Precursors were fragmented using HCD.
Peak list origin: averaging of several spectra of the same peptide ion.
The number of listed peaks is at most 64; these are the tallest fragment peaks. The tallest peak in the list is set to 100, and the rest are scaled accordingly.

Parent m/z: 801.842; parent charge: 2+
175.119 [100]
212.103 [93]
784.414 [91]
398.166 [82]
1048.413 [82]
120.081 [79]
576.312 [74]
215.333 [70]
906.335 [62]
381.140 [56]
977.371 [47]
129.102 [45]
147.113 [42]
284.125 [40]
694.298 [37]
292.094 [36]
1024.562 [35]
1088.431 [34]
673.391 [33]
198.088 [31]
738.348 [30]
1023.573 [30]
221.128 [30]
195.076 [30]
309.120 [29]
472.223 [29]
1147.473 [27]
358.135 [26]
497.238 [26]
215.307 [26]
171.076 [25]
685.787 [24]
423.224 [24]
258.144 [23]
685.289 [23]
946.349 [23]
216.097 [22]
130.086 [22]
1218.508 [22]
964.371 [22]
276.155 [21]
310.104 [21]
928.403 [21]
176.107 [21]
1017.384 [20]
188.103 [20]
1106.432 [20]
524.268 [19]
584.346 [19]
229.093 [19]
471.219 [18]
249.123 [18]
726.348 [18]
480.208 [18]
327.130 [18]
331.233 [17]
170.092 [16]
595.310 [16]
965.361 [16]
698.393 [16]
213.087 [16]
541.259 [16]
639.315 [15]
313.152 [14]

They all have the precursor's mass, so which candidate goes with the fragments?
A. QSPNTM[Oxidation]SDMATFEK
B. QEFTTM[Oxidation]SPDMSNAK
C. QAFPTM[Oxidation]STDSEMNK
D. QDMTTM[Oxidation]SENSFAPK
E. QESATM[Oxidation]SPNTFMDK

Answer: A

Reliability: 0.99
Explained peaks: {"y1": 147.113, "y2": 276.155, "y3": 423.224, "y4": 524.268, "y5": 595.310, "y6": 726.348, "y8": 928.403, "y12++": 694.298, "b2": 216.097, "b3": 313.152, "y1-H2O": 129.102, "y1-NH3": 130.086, "y2-H2O": 258.144, "y12-H2O++": 685.289, "y12-NH3++": 685.787, "b2-H2O": 198.088, "a2": 188.103, "immonium F": 120.081}